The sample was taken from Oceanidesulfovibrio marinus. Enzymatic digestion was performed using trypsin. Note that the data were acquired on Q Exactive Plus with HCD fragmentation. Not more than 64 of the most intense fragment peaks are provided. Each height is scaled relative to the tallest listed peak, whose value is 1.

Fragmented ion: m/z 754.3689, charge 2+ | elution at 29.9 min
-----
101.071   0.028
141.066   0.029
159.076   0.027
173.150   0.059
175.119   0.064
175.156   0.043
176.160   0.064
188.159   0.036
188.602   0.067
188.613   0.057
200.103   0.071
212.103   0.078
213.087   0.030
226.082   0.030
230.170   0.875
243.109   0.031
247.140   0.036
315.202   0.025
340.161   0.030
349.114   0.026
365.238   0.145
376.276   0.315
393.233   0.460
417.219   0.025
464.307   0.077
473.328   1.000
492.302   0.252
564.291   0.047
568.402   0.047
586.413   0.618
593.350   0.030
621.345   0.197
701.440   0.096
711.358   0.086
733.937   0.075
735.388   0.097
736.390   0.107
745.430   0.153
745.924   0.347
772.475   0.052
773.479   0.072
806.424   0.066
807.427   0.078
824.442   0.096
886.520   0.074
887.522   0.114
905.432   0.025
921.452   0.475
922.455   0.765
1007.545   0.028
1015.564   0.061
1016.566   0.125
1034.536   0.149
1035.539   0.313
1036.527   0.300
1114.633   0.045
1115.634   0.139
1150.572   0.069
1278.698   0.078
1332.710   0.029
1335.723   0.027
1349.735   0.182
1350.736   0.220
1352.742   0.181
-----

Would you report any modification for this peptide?
No, there is none to report.

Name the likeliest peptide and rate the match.
GTAQNPDIFFQNR [99%]

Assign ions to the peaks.
101.071 (imm(Q)) | 141.066 (b2-H2O) | 159.076 (b2) | 175.119 (y1) | 212.103 (b3-H2O) | 340.161 (b4-H2O) | 417.219 (y3) | 564.291 (y4) | 711.358 (y5) | 824.442 (y6) | 921.452 (y7-H2O) | 1036.527 (y8) | 1150.572 (y9)

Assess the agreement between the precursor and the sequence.
We calculate m/z 754.3680, so the error is +1.1 ppm.

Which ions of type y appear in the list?
y1, y3, y4, y5, y6, y8 and y9.

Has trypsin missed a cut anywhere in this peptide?
Missed cleavages: none.